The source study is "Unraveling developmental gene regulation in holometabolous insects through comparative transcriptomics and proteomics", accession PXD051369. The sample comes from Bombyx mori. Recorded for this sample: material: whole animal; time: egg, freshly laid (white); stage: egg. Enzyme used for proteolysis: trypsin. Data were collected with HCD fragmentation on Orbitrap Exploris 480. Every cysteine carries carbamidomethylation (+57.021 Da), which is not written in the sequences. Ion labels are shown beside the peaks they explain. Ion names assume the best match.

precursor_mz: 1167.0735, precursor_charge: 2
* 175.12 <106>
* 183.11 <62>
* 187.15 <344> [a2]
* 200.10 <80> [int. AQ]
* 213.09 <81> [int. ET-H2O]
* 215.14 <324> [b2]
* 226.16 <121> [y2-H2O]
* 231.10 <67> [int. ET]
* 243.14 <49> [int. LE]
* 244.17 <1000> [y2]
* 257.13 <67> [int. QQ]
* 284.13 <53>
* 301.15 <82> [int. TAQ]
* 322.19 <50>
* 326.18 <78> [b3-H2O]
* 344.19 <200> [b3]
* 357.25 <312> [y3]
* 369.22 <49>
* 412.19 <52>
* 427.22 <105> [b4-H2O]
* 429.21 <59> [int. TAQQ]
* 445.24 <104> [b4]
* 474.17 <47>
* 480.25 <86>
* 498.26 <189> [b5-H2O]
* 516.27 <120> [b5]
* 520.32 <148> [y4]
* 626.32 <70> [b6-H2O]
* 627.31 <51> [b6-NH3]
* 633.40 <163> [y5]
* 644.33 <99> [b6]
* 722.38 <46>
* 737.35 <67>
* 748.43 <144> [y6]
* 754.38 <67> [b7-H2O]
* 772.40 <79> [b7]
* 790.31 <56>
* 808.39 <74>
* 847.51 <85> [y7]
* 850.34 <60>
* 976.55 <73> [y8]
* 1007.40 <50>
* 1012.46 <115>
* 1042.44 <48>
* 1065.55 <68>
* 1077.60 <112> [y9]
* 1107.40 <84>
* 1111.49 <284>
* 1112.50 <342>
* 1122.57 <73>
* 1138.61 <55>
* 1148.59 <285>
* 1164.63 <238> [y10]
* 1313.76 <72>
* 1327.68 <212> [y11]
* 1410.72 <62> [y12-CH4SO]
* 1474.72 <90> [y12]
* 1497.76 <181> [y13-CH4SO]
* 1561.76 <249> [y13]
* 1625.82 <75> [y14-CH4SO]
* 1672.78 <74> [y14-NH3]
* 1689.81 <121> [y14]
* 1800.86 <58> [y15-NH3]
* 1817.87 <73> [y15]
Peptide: TLETAQQSM[Oxidation]YSTEVDLYLPK - very strong, 99%
PTMs: oxidation on M9 | Chemical formula: C102H161N23O37S | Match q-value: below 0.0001 | Residues the ladder does not order: T1-L2, P19-K20